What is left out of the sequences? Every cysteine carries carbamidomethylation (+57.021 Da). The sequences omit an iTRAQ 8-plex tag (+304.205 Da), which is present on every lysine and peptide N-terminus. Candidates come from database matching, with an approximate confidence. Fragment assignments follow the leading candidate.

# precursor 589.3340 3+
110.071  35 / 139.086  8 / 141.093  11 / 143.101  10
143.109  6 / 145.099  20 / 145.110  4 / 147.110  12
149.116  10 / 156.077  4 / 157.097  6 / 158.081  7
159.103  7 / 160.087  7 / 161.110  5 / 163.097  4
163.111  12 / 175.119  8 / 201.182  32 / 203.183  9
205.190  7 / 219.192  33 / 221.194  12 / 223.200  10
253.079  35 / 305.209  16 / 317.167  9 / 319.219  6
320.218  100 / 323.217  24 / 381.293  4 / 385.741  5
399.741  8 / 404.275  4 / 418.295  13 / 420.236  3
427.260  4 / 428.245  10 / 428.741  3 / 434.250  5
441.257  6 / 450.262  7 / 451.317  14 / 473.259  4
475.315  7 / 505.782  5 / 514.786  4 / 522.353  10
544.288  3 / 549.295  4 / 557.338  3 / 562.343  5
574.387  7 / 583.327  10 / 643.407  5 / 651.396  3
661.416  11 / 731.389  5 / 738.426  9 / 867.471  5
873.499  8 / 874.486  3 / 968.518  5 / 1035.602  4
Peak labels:
* 451.317 = y1
* 522.353 = y2
* 651.396 = y3
* 738.426 = y4
* 867.471 = y5
* 968.518 = y6
* 418.295 = b1
* 475.315 = b2
* 574.387 = b3
* 661.416 = b4
* 399.741 = b5(2+)
* 450.262 = b6(2+)
* 514.786 = b7(2+)
* 544.288 = y7-18(2+)
* 643.407 = b4-18
* 441.257 = b6-18(2+)
* 505.782 = b7-18(2+)
* 549.295 = b8-18(2+)
* 583.327 = precursor-18(3+)
* 110.071 = H immonium
* 305.209 = tag ion
Interpretation: IGVSHTESEAK - very high, 99%
Error: -1.7 ppm; Specificity: one end was not made by the enzyme; Order not shown by the fragments: none

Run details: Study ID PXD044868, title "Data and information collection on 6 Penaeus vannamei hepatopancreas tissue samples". Origin (species): Penaeus vannamei. Sample details: material: hepatopancreas; treatment: white spot syndrome virus infection; time: 12 h post infection. The sample was digested using trypsin. The instrument in this experiment was Q Exactive HF.